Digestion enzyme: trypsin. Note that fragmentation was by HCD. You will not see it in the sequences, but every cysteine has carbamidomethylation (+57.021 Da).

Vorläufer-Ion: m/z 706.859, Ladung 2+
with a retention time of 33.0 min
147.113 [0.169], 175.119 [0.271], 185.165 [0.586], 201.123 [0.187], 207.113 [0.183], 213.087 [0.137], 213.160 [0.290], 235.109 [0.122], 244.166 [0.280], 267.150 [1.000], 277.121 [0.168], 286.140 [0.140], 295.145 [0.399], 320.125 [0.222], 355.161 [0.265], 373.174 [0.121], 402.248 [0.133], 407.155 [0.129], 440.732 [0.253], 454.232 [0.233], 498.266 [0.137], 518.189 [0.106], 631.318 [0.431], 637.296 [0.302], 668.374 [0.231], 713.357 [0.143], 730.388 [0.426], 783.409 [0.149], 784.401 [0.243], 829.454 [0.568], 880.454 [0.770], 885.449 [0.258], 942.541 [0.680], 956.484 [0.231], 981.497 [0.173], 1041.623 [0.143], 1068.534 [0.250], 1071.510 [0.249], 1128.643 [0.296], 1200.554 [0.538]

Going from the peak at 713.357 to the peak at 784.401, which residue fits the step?
The interval measures 71.044 and matches alanine (A), residue mass 71.037.

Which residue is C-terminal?
Arginine [R].

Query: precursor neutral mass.
By the relation M = (m/z − 1.00728) × 2, M is 1411.703 Da.

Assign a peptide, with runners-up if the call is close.
IVEDATAYLFDR
Estimated probability: 99%
Lower-ranked matches: none

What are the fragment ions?
175.119 y1, 713.357 y5, 784.401 y6, 885.449 y7, 956.484 y8, 1071.510 y9, 1200.554 y10, 213.160 b2, 185.165 a2

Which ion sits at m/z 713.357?
The ion y5 gives the peak at m/z 713.357; it corresponds to the last 5 residues (YLFDR), charge 1+.

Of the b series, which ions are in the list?
b2.